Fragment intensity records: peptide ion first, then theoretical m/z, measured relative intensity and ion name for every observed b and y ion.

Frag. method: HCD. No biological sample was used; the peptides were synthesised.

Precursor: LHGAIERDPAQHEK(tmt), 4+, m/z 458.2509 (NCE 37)
(251.1503 47.0) = b2; (308.1717 4.0) = b3; (321.6923 44.0) = y3^2; (376.2757 72.0) = y1; (379.2088 4.0) = b4; (385.7216 4.0) = y4^2;
(403.8894 2.0) = y8^3; (421.2401 7.0) = y5^2; (446.7354 6.0) = b8^2; (469.7665 40.0) = y6^2; (484.5983 2.0) = y10^3; (495.2618 3.0) = b9^2;
(505.3183 100.0) = y2; (527.2800 17.0) = y7^2; (530.7803 5.0) = b10^2; (572.9708 6.0) = y13^3; (605.3305 2.0) = y8^2; (669.8518 7.0) = y9^2;
(726.3939 8.0) = y10^2; (761.9124 4.0) = y11^2; (770.4358 4.0) = y4; (790.4232 14.0) = y12^2; (841.4730 2.0) = y5; (892.4636 2.0) = b8;
(1060.5535 2.0) = b10

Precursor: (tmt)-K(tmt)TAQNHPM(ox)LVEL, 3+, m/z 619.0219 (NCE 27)
(132.1019 3.9) = y1; (261.1445 2.6) = y2; (360.2129 1.3) = y3; (501.3109 13.2) = b5^2; (569.8403 100.0) = b6^2; (618.3667 22.4) = b7^2;
(691.8844 6.6) = b8^2; (717.3851 14.5) = y6; (748.4264 7.9) = b9^2; (797.9606 14.5) = b10^2; (862.4819 5.3) = b11^2; (1001.6144 2.6) = b5

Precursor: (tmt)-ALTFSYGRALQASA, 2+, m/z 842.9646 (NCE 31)
(177.0870 4.0) = y2; (301.2073 100.0) = b1; (414.2914 64.0) = b2; (489.2667 7.0) = y5; (515.3391 23.0) = b3; (563.3163 20.0) = b8^2;
(598.8349 16.0) = b9^2; (655.3770 11.0) = b10^2; (662.4075 13.0) = b4; (719.4062 35.0) = b11^2; (749.4395 18.0) = b5; (754.9248 32.0) = b12^2;
(773.4265 10.0) = y8; (798.4408 30.0) = b13^2; (912.5028 9.0) = b6; (936.4897 8.0) = y9; (1023.5218 18.0) = y10; (1170.5902 17.0) = y11;
(1196.6625 6.0) = b9; (1271.6378 28.0) = y12; (1384.7219 55.0) = y13

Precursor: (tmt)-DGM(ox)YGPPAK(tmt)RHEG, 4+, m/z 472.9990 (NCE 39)
(341.8681 1.0) = y7^3; (342.1408 8.0) = y3; (345.1971 18.0) = b1; (374.2190 10.0) = y8^3; (402.2186 87.0) = b2; (463.7721 7.0) = y6^2;
(512.2985 100.0) = y7^2; (549.2540 86.0) = b3; (560.8249 97.0) = y8^2; (589.3356 33.0) = y9^2; (670.8672 12.0) = y10^2; (712.3173 2.0) = b4;
(769.3388 6.0) = b5; (926.5369 2.0) = y6; (1023.5897 6.0) = y7

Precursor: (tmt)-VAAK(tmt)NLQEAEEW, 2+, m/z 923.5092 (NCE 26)
(205.0972 3.0) = y1; (329.2386 11.0) = b1; (334.1397 2.0) = y2; (400.2757 6.0) = b2; (471.3128 3.0) = b3; (528.3525 5.0) = b6^2;
(592.3818 18.0) = b7^2; (656.9031 42.0) = b8^2; (692.4216 29.0) = b9^2; (756.9429 72.0) = b10^2; (791.3206 2.0) = y6; (821.4642 100.0) = b11^2;
(828.5707 5.0) = b4; (942.6136 4.0) = b5; (1055.6978 7.0) = b6; (1183.7563 7.0) = b7; (1312.7990 4.0) = b8; (1375.7056 3.0) = y9;
(1383.8361 3.0) = b9; (1446.7427 4.0) = y10; (1512.8787 4.0) = b10; (1517.7798 8.0) = y11

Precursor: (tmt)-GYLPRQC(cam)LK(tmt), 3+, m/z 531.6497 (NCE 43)
(287.1917 29.0) = b1; (376.2757 60.0) = y1; (408.7501 15.0) = b5^2; (450.2550 100.0) = b2; (467.2787 1.0) = y5^2; (472.7794 3.0) = b6^2;
(489.3598 30.0) = y2; (515.8051 12.0) = y6^2; (552.7947 4.0) = b7^2; (563.3391 82.0) = b3; (572.3471 6.0) = y7^2; (609.3367 2.0) = b8^2;
(649.3904 24.0) = y3; (653.8788 4.0) = y8^2; (660.3918 3.0) = b4; (777.4490 13.0) = y4; (816.4929 3.0) = b5; (1030.6029 2.0) = y6

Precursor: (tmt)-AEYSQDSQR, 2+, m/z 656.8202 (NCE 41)
(175.1190 74.0) = y1; (301.2073 28.0) = b1; (390.2096 100.0) = y3; (430.2499 46.0) = b2; (505.2365 11.0) = y4; (593.3132 25.0) = b3;
(680.3453 20.0) = b4; (720.3271 12.0) = y6; (808.4039 11.0) = b5; (883.3904 21.0) = y7; (923.4308 34.0) = b6; (1138.5214 13.0) = b8

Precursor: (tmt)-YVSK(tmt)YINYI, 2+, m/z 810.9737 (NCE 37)
(295.1652 5.0) = y2; (393.2336 47.0) = b1; (468.7996 33.0) = b4^2; (492.3019 25.0) = b2; (550.3312 75.0) = b5^2; (579.3340 13.0) = b3;
(606.8733 48.0) = b6^2; (663.8947 100.0) = b7^2; (745.4264 21.0) = b8^2; (936.5919 5.0) = b4; (1042.6134 3.0) = y6; (1099.6552 6.0) = b5;
(1129.6455 9.0) = y7; (1212.7393 3.0) = b6; (1228.7139 9.0) = y8

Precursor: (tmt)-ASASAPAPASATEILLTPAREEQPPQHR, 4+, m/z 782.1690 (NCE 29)
(175.1190 12.0) = y1; (301.2073 2.0) = b1; (312.1779 1.0) = y2; (317.6746 1.0) = y5^2; (388.2393 3.0) = b2; (459.2765 5.0) = b3;
(537.2892 2.0) = y4; (546.3085 20.0) = b4; (617.3456 84.0) = b5; (634.3420 10.0) = y5; (672.3605 1.0) = y17^3; (672.8420 16.0) = y11^2;
(714.3984 8.0) = b6; (723.3658 24.0) = y12^2; (762.4006 7.0) = y6; (779.9079 35.0) = y13^2; (781.0801 8.0) = y21^3; (785.4355 100.0) = b7;
(836.4499 38.0) = y14^2; (891.4431 3.0) = y7; (892.9919 29.0) = y15^2; (953.5254 7.0) = b9; (957.5132 24.0) = y16^2; (1008.0370 31.0) = y17^2;
(1020.4857 2.0) = y8; (1040.5574 4.0) = b10; (1043.5557 16.0) = y18^2; (1087.0717 29.0) = y19^2; (1111.5945 4.0) = b11; (1122.5902 14.0) = y20^2;
(1171.1166 35.0) = y21^2; (1206.6351 5.0) = y22^2; (1255.1615 2.0) = y23^2; (1341.6848 1.0) = b13

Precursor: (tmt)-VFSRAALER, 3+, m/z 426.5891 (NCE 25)
(175.1190 55.0) = y1; (209.1264 1.0) = y3^2; (244.6450 2.0) = y4^2; (280.1635 2.0) = y5^2; (304.1616 7.0) = y2; (329.2386 10.0) = b1;
(358.2141 2.0) = y6^2; (360.2237 31.0) = b4^2; (395.7423 4.0) = b5^2; (401.7301 1.0) = y7^2; (417.2456 18.0) = y3; (431.2608 8.0) = b6^2;
(475.2643 10.0) = y8^2; (476.3070 14.0) = b2; (487.8029 30.0) = b7^2; (488.2827 24.0) = y4; (552.3242 100.0) = b8^2; (559.3198 31.0) = y5;
(563.3391 9.0) = b3; (949.5214 2.0) = y8

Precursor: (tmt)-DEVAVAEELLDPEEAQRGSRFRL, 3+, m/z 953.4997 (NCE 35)
(288.2030 3.0) = y2; (345.1971 16.0) = b1; (435.2714 3.0) = y3; (474.2397 20.0) = b2; (545.8151 4.0) = y9^2; (573.3082 17.0) = b3;
(610.3364 5.0) = y10^2; (644.3453 25.0) = b4; (723.3840 100.0) = y12^2; (735.4260 3.0) = y6; (743.4137 24.0) = b5; (814.4508 12.0) = b6;
(893.9816 2.0) = y15^2; (943.4934 13.0) = b7; (1058.5427 2.0) = y18^2; (1072.5360 13.0) = b8; (1185.6200 7.0) = b9; (1298.7041 5.0) = b10;
(1413.7311 23.0) = b11; (1445.7607 2.0) = y12